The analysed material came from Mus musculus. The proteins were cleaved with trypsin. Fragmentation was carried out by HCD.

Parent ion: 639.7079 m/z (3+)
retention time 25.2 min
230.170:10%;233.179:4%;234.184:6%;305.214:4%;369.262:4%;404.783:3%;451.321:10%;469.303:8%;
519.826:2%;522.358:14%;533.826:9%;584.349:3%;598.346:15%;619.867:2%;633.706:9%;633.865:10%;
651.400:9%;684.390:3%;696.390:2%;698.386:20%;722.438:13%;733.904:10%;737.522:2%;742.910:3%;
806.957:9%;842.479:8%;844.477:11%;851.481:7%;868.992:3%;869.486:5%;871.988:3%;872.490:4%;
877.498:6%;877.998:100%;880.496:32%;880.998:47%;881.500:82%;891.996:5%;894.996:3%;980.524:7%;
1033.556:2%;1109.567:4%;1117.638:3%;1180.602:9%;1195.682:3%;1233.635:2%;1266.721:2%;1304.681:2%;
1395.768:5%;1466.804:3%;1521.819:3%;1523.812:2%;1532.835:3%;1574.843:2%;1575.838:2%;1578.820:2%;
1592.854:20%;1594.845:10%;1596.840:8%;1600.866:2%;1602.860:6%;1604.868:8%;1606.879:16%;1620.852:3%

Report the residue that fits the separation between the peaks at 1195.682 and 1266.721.
Observed difference: 71.039. Matching residue: alanine (A). Residue mass: 71.037.

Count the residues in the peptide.
A total of 9 residues.

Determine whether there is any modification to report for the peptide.
Yes. Present: a TMTpro tag on the N-terminus, a TMTpro tag on K1 and a TMTpro tag on K9.

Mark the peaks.
  451.321 y1 +K[TMTpro]
  522.358 y2 +A
  651.400 y3 +E
  722.438 y4 +A
  851.481 y5 +E
  980.524 y6 +E
  1109.567 y7 +E
  1180.602 y8 +A
  737.522 b1 +[TMTpro]-K[TMTpro]
  369.262 b1++
  404.783 b2++ +A
  469.303 b3++ +E
  533.826 b4++ +E
  1195.682 b5 +E
  598.346 b5++
  1266.721 b6 +A
  633.865 b6++
  1395.768 b7 +E
  698.386 b7++
  1466.804 b8 +A
  733.904 b8++
  633.706 p-H2O+++
  305.214 intact tag

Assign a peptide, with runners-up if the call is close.
[TMTpro]-K[TMTpro]AEEEAEAK[TMTpro], probability 99%